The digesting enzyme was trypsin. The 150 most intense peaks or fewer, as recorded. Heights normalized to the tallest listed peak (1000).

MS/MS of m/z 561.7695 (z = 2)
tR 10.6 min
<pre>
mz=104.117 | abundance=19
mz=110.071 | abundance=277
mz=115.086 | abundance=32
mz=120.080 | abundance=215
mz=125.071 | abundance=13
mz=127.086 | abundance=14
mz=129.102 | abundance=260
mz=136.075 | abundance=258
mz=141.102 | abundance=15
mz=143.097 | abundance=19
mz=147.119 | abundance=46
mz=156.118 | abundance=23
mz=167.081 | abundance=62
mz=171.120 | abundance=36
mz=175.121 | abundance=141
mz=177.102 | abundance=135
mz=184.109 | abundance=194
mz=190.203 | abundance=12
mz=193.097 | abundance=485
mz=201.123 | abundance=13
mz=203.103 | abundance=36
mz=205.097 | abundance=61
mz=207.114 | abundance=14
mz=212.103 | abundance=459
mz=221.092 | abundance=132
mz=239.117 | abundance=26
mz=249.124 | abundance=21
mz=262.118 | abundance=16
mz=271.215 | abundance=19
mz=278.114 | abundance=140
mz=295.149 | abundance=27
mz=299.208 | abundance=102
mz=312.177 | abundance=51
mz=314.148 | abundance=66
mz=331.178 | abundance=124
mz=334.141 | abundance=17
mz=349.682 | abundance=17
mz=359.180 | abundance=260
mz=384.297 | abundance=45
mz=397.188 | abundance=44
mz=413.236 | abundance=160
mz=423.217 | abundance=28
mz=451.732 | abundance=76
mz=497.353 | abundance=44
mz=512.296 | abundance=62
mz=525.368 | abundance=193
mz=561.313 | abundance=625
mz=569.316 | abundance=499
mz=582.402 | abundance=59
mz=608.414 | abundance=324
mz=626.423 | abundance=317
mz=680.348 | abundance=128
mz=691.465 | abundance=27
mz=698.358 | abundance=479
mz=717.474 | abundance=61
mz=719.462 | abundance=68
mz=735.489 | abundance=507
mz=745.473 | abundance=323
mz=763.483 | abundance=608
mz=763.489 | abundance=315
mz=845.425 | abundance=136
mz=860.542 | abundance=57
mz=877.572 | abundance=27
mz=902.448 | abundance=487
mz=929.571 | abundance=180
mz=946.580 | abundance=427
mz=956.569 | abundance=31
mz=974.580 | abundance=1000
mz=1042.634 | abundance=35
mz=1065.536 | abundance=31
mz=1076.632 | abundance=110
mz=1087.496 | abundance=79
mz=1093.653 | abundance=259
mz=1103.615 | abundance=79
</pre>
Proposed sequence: GYGFEGVTHR
Probability: 99%
Other contenders: none
Elemental formula: C50H71N15O15; Monoisotopic mass: 1121.5254 Da; Precursor error: -0.9 ppm; Share of listed intensity explained: 31%
Interpreted peaks: 110.071: Imm-H, 120.080: Imm-F, 136.075: Imm-Y, 175.121: y1, 193.097: a2, 221.092: b2, 278.114: b3, 295.149: y2-NH3, 312.177: y2, 334.141: internal GFE, 349.682: y6++, 423.217: y7++, 451.732: y8++, 512.296: y4, 569.316: y5, 680.348: y6-H2O, 698.358: y6, 845.425: y7, 902.448: y8